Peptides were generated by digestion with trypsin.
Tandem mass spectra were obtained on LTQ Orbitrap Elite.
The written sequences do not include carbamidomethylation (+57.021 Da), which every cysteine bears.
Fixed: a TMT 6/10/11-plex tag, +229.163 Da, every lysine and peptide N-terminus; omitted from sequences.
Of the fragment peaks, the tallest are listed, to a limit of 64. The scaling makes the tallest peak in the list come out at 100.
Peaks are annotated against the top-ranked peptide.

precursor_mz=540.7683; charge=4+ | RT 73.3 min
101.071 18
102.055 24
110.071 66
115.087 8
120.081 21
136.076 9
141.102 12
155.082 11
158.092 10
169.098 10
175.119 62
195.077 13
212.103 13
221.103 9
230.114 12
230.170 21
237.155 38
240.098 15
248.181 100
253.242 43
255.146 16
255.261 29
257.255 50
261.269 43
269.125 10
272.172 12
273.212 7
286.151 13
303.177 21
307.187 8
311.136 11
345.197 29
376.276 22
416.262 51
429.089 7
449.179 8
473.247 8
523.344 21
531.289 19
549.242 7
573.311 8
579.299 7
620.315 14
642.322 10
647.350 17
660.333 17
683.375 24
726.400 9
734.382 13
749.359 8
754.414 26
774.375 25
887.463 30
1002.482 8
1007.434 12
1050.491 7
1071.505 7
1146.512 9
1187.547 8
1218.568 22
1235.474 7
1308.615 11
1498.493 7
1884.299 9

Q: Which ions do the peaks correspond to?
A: y1 +R (175.119); y2 +Q (303.177); y3 +I (416.262); y4 +D (531.289); y5 +E (660.333); y6 +N (774.375); y7 +L (887.463); y8 +D (1002.482); y1-NH3 (158.092); y2-NH3 (286.151); y5-H2O (642.322); y9-H2O (1071.505); y10-H2O (1218.568); imm Q (101.071); imm E (102.055); imm H (110.071); imm F (120.081); intact tag (230.170)

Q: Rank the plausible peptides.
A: TQQAEHFSDLNEDIQR (very high, 99%)

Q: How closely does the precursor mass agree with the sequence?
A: The m/z calculates to 540.7684, so the error is -0.2 ppm.